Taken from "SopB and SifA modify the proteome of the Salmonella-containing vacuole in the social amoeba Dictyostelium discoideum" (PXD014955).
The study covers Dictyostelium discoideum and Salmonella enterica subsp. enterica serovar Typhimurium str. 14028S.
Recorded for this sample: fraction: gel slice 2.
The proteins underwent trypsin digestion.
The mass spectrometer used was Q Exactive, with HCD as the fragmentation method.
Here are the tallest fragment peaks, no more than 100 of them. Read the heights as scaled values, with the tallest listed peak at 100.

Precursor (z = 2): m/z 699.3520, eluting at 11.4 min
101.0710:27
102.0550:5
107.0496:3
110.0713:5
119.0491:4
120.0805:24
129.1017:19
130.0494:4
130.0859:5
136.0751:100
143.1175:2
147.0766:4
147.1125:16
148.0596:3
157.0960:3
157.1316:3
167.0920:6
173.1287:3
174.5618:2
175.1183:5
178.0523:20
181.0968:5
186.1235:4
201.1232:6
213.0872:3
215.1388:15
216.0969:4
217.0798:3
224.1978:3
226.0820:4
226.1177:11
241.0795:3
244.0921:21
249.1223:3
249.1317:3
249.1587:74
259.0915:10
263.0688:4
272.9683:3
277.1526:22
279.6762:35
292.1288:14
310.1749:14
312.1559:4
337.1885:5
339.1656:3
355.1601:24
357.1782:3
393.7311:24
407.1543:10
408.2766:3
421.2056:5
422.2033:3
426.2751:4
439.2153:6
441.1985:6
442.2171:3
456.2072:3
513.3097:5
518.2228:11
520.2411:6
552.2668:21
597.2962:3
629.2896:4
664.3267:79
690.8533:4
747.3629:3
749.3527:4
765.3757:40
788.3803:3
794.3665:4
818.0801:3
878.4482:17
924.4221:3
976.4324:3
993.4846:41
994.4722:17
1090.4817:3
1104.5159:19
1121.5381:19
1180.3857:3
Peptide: LYQDITPQEYK - 0.99
Modifications: none
Error: +1.4 ppm
Explained intensity: 69%
Bonds covered: 8 of 10
Source protein: Superoxide-generating NADPH oxidase heavy chain subunit A (noxA, Q9XYS3)
Protein positions: 125-135
Observed mass: 1396.689 Da
Ions assigned: imm(Y) = 136.0751, y5 = 664.3267, a2 = 249.1587, y8 = 993.4846, y6 = 765.3757, imm(Q) = 101.0710, internal PQE = 355.1601, b2 = 277.1526, internal QD = 244.0921, y9-H2O 2+ = 552.2668, y9 = 1121.5381, y1-H2O = 129.1017, y9-NH3 = 1104.5159, y7 = 878.4482, y1 = 147.1125, internal IT = 215.1388, y2 = 310.1749, internal YQ = 292.1288, internal PQEY = 518.2228, internal PQ = 226.1177, internal YQD = 407.1543, b4 = 520.2411, y3 = 439.2153, y3-H2O = 421.2056, y1-NH3 = 130.0859, imm(E) = 102.0550, internal QD-CO = 216.0969, y6-H2O = 747.3629, internal TPQE = 456.2072, internal QDI = 357.1782